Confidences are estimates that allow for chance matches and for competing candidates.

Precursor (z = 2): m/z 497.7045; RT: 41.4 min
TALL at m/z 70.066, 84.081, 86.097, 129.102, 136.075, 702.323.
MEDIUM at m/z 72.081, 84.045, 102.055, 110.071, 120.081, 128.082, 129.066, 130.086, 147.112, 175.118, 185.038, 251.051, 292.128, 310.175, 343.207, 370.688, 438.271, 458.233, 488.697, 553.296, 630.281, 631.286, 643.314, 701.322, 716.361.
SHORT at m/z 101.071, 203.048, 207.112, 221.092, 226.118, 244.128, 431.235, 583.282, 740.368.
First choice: EC[Methylthio]YDKYK (prob. 99%)
Molecular formula: C43H63N9O14S2
Monoisotopic mass: 993.3936 Da
Share of listed intensity explained: 43%
Protein match: Tryptophan--tRNA ligase, cytoplasmic (WRS1, Q12109)
Position in protein: 361-367
Species: Saccharomyces cerevisiae
Fragment matches: y1 (147.112), y2 (310.175), y3 (438.271), y4 (553.296), y5 (716.361), y1-H2O (129.102), y1-NH3 (130.086), a1 (102.055), a2 (251.051), precursor-H2O++ (488.697), E-H2O immonium (84.045), K-NH3 immonium (84.081), Y immonium (136.075)

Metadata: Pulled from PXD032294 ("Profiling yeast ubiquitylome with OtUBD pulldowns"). The sample was sourced from Saccharomyces cerevisiae. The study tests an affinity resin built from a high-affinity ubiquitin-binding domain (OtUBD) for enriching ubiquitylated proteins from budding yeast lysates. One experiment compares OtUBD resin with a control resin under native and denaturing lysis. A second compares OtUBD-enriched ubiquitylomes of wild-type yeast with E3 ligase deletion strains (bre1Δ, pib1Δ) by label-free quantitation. The sample: material: whole cell lysate, affinity pulldown eluate; medium: YPD; time: mid-exponential phase. Proteins were proteolysed with trypsin. The mass spectrometer was Q Exactive.